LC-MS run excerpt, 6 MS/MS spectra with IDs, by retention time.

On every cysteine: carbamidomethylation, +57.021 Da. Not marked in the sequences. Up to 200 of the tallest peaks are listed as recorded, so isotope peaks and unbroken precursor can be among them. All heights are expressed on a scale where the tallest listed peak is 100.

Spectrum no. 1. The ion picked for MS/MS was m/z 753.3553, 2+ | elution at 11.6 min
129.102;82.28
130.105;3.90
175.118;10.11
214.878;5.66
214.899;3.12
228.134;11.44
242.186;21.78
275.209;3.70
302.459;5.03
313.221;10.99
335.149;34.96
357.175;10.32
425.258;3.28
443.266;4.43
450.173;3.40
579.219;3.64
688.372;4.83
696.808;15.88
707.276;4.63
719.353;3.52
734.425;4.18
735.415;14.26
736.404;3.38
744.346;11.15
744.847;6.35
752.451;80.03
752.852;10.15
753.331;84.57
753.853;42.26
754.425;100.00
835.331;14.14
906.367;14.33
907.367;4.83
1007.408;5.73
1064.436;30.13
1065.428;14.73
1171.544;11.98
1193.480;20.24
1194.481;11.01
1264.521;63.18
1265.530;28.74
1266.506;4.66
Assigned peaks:
175.12 y1
335.15 y2
450.17 y3
579.22 y4
707.28 y5
835.33 y6
906.37 y7
1007.41 y8
1064.44 y9
1193.48 y10
1264.52 y11
696.81 y12(2+)
242.19 b2
313.22 b3
1171.54 b11
744.35 p-H2O(2+)
744.85 p-H2O(2+) iso1
907.37 y7 iso1
1194.48 y10 iso1
1265.53 y11 iso1
Likeliest peptide: LKAEGTAQQEDCR
Reliability: firm, 99%
Alternatives: -
Molecular formula: C59H100N20O24S | Mass error: +1.4 ppm | Bonds covered: 12 of 12 | Order not shown by the fragments: none

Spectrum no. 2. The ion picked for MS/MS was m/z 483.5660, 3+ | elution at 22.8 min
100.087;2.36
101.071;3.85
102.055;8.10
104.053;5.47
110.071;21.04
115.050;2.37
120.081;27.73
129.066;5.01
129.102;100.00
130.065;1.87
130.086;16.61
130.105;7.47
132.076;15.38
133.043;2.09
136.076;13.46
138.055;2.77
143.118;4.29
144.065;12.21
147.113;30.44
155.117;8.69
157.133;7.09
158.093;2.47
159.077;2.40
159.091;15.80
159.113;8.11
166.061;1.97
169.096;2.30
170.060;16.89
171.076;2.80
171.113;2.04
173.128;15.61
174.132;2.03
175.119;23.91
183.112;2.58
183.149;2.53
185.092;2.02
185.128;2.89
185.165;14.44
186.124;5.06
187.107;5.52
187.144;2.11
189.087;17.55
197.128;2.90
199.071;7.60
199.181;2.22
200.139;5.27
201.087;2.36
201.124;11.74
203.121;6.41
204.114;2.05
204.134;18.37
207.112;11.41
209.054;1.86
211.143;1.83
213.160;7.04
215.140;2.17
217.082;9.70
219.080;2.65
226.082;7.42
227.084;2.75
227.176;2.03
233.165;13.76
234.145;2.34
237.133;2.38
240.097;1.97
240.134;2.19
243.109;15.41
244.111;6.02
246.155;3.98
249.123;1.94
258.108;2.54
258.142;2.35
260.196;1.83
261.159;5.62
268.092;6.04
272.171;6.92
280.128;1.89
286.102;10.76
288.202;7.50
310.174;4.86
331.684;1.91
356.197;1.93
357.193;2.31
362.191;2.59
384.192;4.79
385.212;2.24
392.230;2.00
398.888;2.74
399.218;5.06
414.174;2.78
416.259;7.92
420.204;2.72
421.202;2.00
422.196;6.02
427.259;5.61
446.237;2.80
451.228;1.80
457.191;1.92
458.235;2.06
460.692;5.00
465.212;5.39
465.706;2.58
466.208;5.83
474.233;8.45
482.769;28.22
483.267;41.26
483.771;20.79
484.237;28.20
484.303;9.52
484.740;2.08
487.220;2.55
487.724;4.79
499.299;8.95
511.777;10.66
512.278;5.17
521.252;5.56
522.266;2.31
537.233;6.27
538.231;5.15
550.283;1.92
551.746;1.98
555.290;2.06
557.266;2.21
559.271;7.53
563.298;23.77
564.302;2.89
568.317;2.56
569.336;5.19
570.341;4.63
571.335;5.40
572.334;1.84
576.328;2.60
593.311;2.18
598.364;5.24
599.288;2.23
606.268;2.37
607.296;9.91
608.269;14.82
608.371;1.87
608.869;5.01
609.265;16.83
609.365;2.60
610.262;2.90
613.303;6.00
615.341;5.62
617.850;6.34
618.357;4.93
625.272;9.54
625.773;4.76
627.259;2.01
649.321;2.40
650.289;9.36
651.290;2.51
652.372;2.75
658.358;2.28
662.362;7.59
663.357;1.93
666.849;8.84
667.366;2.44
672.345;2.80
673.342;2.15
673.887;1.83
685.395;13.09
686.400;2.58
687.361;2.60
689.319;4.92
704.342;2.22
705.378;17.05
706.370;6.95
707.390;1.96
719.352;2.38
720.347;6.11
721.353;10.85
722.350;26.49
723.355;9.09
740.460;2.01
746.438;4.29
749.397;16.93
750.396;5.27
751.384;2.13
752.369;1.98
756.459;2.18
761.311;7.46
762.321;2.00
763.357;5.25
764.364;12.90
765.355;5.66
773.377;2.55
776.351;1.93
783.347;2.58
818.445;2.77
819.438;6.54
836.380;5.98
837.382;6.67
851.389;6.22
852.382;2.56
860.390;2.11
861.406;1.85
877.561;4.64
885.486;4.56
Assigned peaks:
147.11 y1
204.13 y2
420.20 y4
521.25 y5
650.29 y6
836.38 y7
487.22 y8(2+)
551.75 y9(2+)
625.27 y10(2+)
689.32 y11(2+)
200.14 b2
613.30 b5
129.10 y1-H2O
130.09 y1-NH3
186.12 y2-H2O
187.11 y2-NH3
183.11 b2-NH3
458.24 b4-H2O
102.06 imm E
110.07 imm H
120.08 imm F
159.09 imm W
130.11 y1-H2O iso1
625.77 y10(2+) iso1
651.29 y6 iso1
Likeliest peptide: AKFEHWETTDGK
Reliability: firm, 99%
Alternatives: -
Molecular formula: C65H93N17O21 | Mass error: +2.1 ppm | Bonds covered: 10 of 11 | Order not shown by the fragments: T9-D10

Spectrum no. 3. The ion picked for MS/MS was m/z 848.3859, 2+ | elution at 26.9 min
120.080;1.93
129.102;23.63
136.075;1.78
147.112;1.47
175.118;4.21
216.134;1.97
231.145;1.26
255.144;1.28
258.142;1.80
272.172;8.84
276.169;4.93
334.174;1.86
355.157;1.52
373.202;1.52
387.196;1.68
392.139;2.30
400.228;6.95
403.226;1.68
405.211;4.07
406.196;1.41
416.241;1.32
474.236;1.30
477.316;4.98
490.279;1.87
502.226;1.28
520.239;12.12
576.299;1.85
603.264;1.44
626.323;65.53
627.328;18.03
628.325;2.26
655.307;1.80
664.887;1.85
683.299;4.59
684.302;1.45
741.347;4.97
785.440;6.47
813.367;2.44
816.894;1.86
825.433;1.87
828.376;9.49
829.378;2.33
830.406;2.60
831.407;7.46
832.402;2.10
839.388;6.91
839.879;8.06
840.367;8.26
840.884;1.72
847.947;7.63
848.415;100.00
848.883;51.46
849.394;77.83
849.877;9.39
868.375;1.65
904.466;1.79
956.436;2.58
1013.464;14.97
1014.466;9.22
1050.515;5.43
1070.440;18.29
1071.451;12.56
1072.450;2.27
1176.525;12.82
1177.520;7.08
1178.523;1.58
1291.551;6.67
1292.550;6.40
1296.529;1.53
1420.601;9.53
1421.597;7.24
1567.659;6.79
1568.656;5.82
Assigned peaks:
175.12 y1
272.17 y2
400.23 y3
626.32 y5
741.35 y6
828.38 y7
956.44 y8
1013.46 y9
1176.53 y10
1291.55 y11
1420.60 y12
1567.66 y13
276.17 b2
405.21 b3
520.24 b4
683.30 b5
868.38 b7
1070.44 b9
1296.53 b11
255.14 y2-NH3
387.20 b3-H2O
502.23 b4-H2O
655.31 a5
355.16 PEQ internal
120.08 imm F
136.08 imm Y
627.33 y5 iso1
684.30 b5 iso1
829.38 y7 iso1
1014.47 y9 iso1
1071.45 b9 iso1
1072.45 b9 iso2
1177.52 y10 iso1
1178.52 y10 iso2
1292.55 y11 iso1
1421.60 y12 iso1
1568.66 y13 iso1
Likeliest peptide: KFEDYGQSDPEQPR
Reliability: firm, 99%
Alternatives: -
Molecular formula: C73H106N20O27 | Mass error: +2.1 ppm | Bonds covered: 12 of 13 | Order not shown by the fragments: P10-E11

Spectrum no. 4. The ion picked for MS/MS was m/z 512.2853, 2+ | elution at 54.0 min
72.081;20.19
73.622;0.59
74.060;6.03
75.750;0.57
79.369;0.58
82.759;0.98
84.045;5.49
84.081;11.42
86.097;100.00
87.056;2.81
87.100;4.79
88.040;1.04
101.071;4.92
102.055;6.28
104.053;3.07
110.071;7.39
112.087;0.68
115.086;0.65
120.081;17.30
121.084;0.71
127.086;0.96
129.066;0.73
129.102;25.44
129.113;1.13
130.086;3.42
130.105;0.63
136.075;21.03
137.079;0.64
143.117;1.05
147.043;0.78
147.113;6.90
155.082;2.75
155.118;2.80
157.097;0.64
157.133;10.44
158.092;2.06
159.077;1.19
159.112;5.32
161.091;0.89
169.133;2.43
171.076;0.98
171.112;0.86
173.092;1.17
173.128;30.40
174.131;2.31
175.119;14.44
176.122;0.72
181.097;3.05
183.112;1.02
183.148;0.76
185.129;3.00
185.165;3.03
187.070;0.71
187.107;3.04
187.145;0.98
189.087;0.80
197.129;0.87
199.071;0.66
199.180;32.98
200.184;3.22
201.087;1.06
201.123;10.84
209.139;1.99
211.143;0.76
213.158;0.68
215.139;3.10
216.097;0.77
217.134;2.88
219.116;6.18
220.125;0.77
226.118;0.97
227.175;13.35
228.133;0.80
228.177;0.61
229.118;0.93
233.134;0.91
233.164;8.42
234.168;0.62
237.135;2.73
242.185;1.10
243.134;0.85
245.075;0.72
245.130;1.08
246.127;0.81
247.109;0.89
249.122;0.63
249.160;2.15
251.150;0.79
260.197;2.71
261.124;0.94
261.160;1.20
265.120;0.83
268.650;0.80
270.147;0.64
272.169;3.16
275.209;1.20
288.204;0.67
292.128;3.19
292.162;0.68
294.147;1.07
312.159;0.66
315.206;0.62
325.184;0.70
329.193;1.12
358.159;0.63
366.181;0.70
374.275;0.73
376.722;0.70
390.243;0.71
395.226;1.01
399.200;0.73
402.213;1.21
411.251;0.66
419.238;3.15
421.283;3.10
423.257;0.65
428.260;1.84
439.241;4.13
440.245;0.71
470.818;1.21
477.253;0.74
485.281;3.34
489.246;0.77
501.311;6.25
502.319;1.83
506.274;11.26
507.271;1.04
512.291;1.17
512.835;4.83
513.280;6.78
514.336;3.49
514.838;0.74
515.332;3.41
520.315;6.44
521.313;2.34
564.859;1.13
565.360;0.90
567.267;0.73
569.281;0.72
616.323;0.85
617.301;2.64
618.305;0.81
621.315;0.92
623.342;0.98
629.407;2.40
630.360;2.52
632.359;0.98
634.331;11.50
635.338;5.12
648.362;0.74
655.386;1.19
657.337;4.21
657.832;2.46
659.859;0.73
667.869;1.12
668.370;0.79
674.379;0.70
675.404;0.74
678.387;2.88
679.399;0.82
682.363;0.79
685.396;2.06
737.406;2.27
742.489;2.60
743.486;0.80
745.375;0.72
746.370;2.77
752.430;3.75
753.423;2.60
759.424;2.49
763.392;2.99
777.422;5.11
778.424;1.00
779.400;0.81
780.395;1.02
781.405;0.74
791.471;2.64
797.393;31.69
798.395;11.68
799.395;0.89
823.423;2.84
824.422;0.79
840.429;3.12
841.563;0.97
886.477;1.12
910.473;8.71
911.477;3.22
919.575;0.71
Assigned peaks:
175.12 y1
419.24 y3
506.27 y4
634.33 y5
797.39 y6
399.20 y6(2+)
910.47 y7
227.18 b2
390.24 b3
158.09 y1-NH3
402.21 y3-NH3
489.25 y4-NH3
616.32 y5-H2O
617.30 y5-NH3
199.18 a2
216.10 QS internal
217.13 PF-CO internal
245.13 PF internal
292.13 YQ internal
84.05 imm Q-NH3
86.10 imm L/I
101.07 imm Q
112.09 imm R-NH3
120.08 imm F
129.11 imm R
136.08 imm Y
87.10 imm L/I iso1
121.08 imm F iso1
137.08 imm Y iso1
176.12 y1 iso1
200.18 a2 iso1
228.18 b2 iso1
618.31 y5-NH3 iso1
635.34 y5 iso1
798.40 y6 iso1
799.40 y6 iso2
911.48 y7 iso1
Likeliest peptide: ILYQSPFR
Reliability: firm, 99%
Alternatives: -
Molecular formula: C49H74N12O12 | Mass error: +1.1 ppm | Bonds covered: 6 of 7 | Order not shown by the fragments: P6-F7

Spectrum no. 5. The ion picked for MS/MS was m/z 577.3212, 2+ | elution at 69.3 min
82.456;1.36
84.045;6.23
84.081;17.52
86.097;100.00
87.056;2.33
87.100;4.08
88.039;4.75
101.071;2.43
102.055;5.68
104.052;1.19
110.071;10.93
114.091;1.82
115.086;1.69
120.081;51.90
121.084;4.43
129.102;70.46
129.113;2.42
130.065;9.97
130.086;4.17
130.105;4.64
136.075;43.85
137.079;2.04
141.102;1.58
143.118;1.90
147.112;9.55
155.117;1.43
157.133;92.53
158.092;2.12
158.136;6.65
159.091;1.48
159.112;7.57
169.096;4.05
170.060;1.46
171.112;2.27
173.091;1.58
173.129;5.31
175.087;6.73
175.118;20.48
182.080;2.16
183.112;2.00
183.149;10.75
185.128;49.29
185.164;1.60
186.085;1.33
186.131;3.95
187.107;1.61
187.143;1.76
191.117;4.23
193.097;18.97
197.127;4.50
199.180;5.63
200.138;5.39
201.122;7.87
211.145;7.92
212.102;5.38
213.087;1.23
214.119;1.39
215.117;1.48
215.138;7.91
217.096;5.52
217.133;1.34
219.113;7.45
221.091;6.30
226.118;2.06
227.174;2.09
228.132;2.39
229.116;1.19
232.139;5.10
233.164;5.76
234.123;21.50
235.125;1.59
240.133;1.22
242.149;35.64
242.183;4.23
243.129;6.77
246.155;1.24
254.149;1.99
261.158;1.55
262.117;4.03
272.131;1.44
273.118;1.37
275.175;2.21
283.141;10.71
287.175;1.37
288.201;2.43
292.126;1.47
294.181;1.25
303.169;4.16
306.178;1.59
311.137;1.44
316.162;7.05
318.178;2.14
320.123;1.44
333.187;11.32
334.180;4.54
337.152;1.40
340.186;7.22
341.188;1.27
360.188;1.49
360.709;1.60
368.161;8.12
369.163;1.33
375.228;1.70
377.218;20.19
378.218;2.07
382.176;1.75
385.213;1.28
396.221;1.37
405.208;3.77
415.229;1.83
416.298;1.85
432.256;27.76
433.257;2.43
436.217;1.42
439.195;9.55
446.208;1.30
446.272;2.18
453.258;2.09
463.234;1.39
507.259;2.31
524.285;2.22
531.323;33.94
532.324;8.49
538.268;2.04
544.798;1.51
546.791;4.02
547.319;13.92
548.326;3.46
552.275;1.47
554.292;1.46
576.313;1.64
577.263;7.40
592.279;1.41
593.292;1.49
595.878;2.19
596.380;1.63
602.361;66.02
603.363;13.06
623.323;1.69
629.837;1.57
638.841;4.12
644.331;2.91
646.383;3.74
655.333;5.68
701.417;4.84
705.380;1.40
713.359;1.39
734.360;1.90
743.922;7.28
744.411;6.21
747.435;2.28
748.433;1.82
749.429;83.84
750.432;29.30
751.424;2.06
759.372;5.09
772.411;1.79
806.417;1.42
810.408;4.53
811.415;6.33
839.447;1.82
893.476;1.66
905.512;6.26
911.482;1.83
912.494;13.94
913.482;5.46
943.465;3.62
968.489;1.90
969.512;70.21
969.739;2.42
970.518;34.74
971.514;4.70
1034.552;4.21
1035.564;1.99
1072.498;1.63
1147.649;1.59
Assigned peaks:
175.12 y1
232.14 y2
333.19 y3
432.26 y4
531.32 y5
602.36 y6
749.43 y7
912.49 y8
969.51 y9
185.13 b2
242.15 b3
405.21 b4
552.28 b5
623.32 b6
158.09 y1-NH3
316.16 y3-NH3
415.23 y4-NH3
157.13 a2
377.22 a4
524.29 a5
143.12 LG-CO internal
171.11 LG internal
173.13 VT-CO internal
183.11 VT-H2O internal
191.12 FA-CO internal
193.10 GY-CO internal
201.12 VT internal
219.11 FA internal
221.09 GY internal
311.14 YF internal
318.18 FAV internal
368.16 GYF internal
382.18 YFA internal
439.20 GYFA internal
86.10 imm L/I
120.08 imm F
129.11 imm R
136.08 imm Y
87.10 imm L/I iso1
121.08 imm F iso1
137.08 imm Y iso1
158.14 a2 iso1
186.13 b2 iso1
369.16 GYF internal iso1
378.22 a4 iso1
433.26 y4 iso1
532.32 y5 iso1
603.36 y6 iso1
750.43 y7 iso1
970.52 y9 iso1
971.51 y9 iso2
Likeliest peptide: ALGYFAVVTGR
Reliability: firm, 99%
Alternatives: -
Molecular formula: C54H84N14O14 | Mass error: -1.1 ppm | Bonds covered: 9 of 10 | Order not shown by the fragments: A1-L2

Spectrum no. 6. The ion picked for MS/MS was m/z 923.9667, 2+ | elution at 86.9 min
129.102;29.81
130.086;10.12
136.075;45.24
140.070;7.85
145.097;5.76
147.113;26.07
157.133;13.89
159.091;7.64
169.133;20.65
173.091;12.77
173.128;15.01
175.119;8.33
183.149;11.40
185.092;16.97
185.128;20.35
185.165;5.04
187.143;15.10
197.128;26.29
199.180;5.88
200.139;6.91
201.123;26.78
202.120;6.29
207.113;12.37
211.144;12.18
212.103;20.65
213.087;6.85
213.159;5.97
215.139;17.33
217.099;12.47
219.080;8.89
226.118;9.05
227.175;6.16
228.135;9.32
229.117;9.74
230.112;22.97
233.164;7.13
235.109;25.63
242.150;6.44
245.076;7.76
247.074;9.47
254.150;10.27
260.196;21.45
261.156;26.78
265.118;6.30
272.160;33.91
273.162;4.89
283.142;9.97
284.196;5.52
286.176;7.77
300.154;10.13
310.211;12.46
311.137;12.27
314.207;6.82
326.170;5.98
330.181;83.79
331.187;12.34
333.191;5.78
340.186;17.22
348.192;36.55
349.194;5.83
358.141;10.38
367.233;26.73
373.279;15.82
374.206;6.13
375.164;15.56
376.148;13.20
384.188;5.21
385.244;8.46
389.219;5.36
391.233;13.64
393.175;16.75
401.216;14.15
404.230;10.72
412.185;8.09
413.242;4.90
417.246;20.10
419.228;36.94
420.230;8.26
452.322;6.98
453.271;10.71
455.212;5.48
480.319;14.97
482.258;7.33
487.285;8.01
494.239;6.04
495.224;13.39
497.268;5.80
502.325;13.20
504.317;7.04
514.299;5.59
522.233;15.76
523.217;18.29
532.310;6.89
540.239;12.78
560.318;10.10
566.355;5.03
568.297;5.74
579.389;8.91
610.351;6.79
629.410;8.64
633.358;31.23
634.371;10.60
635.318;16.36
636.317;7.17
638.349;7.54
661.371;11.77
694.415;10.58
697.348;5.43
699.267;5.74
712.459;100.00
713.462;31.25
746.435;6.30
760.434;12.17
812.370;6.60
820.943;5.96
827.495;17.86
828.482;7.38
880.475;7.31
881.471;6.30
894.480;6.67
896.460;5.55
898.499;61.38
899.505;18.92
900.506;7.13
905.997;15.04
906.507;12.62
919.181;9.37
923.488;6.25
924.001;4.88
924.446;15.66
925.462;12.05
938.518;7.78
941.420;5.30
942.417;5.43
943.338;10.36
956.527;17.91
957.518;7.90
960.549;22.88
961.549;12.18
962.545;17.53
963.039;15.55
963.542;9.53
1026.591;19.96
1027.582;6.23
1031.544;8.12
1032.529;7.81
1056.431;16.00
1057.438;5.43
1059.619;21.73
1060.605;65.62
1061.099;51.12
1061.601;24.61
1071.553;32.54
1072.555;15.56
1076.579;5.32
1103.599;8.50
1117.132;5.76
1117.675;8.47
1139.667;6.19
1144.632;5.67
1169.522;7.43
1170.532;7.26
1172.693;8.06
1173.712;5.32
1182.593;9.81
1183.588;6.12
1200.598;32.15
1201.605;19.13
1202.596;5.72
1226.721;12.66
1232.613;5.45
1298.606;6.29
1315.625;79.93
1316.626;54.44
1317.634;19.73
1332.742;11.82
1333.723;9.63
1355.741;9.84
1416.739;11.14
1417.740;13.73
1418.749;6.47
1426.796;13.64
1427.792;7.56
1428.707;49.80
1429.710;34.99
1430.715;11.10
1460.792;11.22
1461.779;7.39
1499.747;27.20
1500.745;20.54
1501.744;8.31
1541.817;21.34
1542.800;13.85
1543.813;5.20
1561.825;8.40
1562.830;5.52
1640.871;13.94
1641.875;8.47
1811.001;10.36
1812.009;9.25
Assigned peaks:
147.11 y1
260.20 y2
373.28 y3
502.33 y4
712.46 y6
827.50 y7
956.53 y8
1071.55 y9
1200.60 y10
1315.63 y11
1428.71 y12
1499.75 y13
235.11 b2
348.19 b3
419.23 b4
532.31 b5
129.10 y1-H2O
130.09 y1-NH3
938.52 y8-H2O
1182.59 y10-H2O
1298.61 y11-NH3
217.10 b2-H2O
330.18 b3-H2O
401.22 b4-H2O
514.30 b5-H2O
207.11 a2
391.23 a4
504.32 a5
254.15 SLA-H2O internal
272.16 SLA internal
300.15 ALD internal
326.17 DPL internal
340.19 PLE internal
385.24 SLAL internal
453.27 PLEI internal
455.21 EDPL internal
566.36 PLEIL internal
273.16 SLA internal iso1
331.19 b3-H2O iso1
349.19 b3 iso1
420.23 b4 iso1
713.46 y6 iso1
1072.56 y9 iso1
1183.59 y10-H2O iso1
1201.61 y10 iso1
1316.63 y11 iso1
1317.63 y11 iso2
1429.71 y12 iso1
1430.72 y12 iso2
1500.75 y13 iso1
1501.74 y13 iso2
Likeliest peptide: FSLALDEDEDPLEILK
Reliability: firm, 99%
Alternatives: -
Molecular formula: C83H131N17O30 | Mass error: -3.2 ppm | Bonds covered: 13 of 15 | Order not shown by the fragments: F1-S2, P11-L12

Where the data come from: organism=Nasonia vitripennis. Proteolysis was carried out with trypsin. The instrument in this experiment was Q Exactive HF.